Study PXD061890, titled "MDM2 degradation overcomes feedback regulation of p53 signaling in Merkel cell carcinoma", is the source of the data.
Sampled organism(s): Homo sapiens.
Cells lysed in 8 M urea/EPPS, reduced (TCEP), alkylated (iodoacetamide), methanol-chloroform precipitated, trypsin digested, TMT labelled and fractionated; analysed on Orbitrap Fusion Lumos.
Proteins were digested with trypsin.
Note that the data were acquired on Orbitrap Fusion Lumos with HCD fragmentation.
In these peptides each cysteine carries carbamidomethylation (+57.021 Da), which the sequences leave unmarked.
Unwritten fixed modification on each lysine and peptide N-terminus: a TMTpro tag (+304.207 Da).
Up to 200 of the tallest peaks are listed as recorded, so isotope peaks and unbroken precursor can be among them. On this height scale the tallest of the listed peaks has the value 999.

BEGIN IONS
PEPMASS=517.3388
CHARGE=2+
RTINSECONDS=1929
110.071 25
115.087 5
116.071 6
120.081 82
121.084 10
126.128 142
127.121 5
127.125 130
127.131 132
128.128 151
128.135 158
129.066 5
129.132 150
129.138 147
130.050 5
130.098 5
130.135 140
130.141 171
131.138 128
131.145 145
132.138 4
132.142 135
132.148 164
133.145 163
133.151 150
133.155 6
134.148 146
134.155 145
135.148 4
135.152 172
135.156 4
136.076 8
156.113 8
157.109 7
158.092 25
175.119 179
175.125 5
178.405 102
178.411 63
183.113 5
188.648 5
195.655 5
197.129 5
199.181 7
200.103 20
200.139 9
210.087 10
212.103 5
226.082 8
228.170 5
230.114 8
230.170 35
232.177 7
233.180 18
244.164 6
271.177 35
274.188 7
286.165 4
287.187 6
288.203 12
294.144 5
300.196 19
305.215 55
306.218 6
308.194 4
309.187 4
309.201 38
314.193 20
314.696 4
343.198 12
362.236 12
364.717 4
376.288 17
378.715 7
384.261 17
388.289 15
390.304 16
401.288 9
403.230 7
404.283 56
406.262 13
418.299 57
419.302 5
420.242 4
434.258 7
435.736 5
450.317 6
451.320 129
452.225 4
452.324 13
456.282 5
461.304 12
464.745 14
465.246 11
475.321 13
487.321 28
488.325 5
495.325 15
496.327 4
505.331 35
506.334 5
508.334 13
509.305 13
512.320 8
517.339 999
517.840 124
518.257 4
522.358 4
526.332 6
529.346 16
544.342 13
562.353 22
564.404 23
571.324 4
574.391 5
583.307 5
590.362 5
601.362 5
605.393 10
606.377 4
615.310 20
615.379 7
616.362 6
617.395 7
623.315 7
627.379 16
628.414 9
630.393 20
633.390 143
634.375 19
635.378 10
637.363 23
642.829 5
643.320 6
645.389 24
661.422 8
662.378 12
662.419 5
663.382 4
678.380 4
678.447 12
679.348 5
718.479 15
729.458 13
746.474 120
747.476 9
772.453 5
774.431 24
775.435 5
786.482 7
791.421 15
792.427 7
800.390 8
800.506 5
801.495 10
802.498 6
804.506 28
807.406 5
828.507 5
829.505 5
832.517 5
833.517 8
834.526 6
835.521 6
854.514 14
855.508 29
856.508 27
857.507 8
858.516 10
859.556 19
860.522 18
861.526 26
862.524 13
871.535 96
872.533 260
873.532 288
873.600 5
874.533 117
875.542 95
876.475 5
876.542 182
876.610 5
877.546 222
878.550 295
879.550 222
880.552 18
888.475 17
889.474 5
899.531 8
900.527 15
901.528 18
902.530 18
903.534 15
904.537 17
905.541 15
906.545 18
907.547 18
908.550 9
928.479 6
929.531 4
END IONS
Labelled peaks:
precursor++: 517.34
y1+: 175.12
reporter: 135.15
reporter: 130.14
reporter: 132.15
reporter: 133.15
reporter: 128.14
reporter: 128.13
reporter: 129.13
reporter: 133.15
reporter: 129.14
reporter: 134.15
reporter: 131.15
reporter: 134.16
b4+: 633.39
reporter: 126.13
reporter: 130.14
reporter: 132.14
reporter: 127.13
reporter: 127.13
reporter: 131.14
precursor++ isotope: 517.84
b5+: 746.47
tag ion: 305.22
y2-NH3+: 271.18
b2+: 505.33
b2-H2O+: 487.32
y1-NH3+: 158.09
b3+: 562.35
b6+: 859.56
y3-NH3+: 384.26
y5+: 529.35
a5+: 718.48
precursor-H2O++: 508.33
b3-H2O+: 544.34
b1+: 406.26
y2+: 288.20
a4+: 605.39
b5+ isotope: 747.48
y6+: 628.41
y3+: 401.29
y5-NH3+: 512.32
y1-H2O+: 157.11
b4-H2O+: 615.38
tag ion isotope: 306.22
reporter: 133.16
b2-H2O+ isotope: 488.33
reporter: 127.12
b2+ isotope: 506.33
reporter: 135.16
reporter: 132.14
reporter: 135.15
Best match: TVGALLR
Conf.: 99%
PTMs: only the fixed ones
Monoisotopic mass: 1032.6616 Da
Mass error: +1.4 ppm
Explained intensity: 56%
Protein: Protein Wnt-10a (WNT10A, Q9GZT5)
Observed mass: 1032.663 Da